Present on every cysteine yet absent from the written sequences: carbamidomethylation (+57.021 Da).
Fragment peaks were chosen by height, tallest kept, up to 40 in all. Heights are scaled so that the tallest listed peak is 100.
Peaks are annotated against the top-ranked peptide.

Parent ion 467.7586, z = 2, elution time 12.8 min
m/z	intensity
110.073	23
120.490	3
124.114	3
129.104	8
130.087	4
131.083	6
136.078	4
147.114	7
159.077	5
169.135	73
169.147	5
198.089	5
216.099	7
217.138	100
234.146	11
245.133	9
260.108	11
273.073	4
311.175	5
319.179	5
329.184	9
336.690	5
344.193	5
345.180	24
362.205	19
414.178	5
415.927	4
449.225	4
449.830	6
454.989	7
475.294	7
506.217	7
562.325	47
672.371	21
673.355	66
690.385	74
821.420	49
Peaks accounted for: y1 = 147.114 | y2 = 234.146 | y3 = 362.205 | y4 = 475.294 | y5 = 562.325 | y6 = 690.385 | y7 = 821.420 | b2 = 245.133 | y1-H2O = 129.104 | y1-NH3 = 130.087 | y3-H2O = 344.193 | y3-NH3 = 345.180 | y6-H2O = 672.371 | y6-NH3 = 673.355 | y6-H2O^2+ = 336.690 | a2 = 217.138 | int. QS-H2O = 198.089 | int. QS = 216.099 | int. MQ = 260.108 | int. QSI-H2O = 311.175 | int. QSI = 329.184
First choice: IMQSIQSK
Estimated confidence: almost certain
Not ruled out: none found
Molecular formula: C39H71N11O13S | Calculated monoisotopic mass: 933.4954 Da | Share of listed intensity explained: 75% | From protein: Ankyrin repeat and SOCS box protein 8 (ASB8, Q9H765) | Position in protein: 8-15 | Observed mass: 933.503 Da | Order not fixed by the main ion series: none

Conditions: Taxon: Homo sapiens. Peptide fragmentation: HCD.